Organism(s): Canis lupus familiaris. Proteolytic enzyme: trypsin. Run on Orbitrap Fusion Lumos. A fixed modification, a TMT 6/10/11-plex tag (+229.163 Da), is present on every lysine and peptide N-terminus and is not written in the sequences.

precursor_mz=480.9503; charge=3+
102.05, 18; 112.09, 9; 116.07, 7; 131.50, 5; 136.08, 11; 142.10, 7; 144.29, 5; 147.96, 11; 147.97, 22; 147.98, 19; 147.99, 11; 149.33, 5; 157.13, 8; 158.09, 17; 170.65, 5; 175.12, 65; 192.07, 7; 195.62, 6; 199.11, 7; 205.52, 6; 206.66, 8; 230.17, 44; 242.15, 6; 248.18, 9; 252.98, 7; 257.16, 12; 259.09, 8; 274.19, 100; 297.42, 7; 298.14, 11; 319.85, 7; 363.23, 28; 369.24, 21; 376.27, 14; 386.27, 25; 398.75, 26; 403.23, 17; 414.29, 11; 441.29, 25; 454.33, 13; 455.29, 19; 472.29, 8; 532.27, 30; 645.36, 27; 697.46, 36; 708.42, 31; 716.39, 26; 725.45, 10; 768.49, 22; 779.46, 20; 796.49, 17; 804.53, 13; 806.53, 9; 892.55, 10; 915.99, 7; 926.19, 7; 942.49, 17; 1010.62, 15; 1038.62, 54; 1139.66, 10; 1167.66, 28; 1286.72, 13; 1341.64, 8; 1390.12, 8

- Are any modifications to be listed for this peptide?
  No, none to report.

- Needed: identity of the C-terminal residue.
  Arginine (R).

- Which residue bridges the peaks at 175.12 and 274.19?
  The separation is 99.07, consistent with valine (V) at residue mass 99.07.

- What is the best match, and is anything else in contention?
  RLPEAIEEVR, confident, 99%

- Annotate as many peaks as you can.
  - 274.19: y(2)
- 175.12: y(1)
- 1038.62: b(7)
- 230.17: intact tag
- 697.46: a(4)
- 708.42: b(4)-NH3
- 532.27: y(4)
- 1167.66: b(8)
- 363.23: b(4)^2+
- 645.36: y(5)
- 398.75: b(5)^2+
- 716.39: y(6)
- 386.27: b(1)
- 768.49: a(5)
- 779.46: b(5)-NH3
- 455.29: b(6)^2+
- 102.05: immonium E
- 403.23: y(3)
- 796.49: b(5)
- 942.49: y(8)
- 158.09: y(1)-NH3
- 1010.62: a(7)
- 257.16: y(2)-NH3
- 298.14: internal PEA
- 1139.66: a(8)
- 725.45: b(4)
- 892.55: b(6)-NH3
- 112.09: immonium R-NH3
- 259.09: internal EE